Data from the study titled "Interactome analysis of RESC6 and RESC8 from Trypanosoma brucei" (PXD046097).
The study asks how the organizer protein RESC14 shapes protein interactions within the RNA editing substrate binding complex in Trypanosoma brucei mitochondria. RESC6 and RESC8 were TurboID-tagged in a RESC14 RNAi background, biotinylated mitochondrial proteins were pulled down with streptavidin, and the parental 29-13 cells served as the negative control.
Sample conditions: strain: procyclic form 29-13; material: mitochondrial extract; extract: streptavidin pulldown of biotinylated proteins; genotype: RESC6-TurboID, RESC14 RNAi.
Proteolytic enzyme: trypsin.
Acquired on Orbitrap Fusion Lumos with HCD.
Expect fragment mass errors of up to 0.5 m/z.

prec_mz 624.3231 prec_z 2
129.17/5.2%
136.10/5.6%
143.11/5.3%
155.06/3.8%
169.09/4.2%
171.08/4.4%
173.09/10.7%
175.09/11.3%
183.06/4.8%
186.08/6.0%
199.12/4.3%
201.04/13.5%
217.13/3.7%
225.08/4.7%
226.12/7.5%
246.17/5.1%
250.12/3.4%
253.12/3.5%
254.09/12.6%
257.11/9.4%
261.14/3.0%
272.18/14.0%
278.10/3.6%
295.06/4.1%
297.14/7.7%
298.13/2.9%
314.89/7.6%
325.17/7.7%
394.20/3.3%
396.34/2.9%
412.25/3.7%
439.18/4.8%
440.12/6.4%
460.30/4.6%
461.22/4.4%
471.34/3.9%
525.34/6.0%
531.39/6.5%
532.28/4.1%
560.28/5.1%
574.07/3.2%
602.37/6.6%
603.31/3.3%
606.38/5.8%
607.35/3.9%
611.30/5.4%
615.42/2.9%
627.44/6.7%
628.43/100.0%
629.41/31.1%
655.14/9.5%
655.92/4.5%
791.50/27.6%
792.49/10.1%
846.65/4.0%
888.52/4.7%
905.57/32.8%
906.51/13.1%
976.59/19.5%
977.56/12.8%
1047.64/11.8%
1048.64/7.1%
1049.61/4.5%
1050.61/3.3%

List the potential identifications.
#1 EAAANYPATLAR (prob. 99%)

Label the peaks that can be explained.
136.10 immonium Y; 173.09 a2; 175.09 y1; 183.06 b2-18; 201.04 b2; 246.17 y2; 254.09 b3-18; 272.18 b3; 314.89 y6^2; 325.17 b4-18; 396.34 y7^2; 439.18 b5-18; 460.30 y4; 531.39 y5; 602.37 b6-18; 615.42 precursor-18^2; 628.43 y6; 629.41 y6+i; 791.50 y7; 792.49 y7+i; 888.52 y8-17; 905.57 y8; 906.51 y8+i; 976.59 y9; 977.56 y9+i; 1047.64 y10; 1048.64 y10+i

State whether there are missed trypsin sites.
Zero missed sites.

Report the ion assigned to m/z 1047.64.
mz=1047.64; ion=y10; description=the last 10 residues (AANYPATLAR), charge 1+

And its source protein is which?
Phytoene synthase (Tb11.01.1660, Q383T9), residues 143 to 154.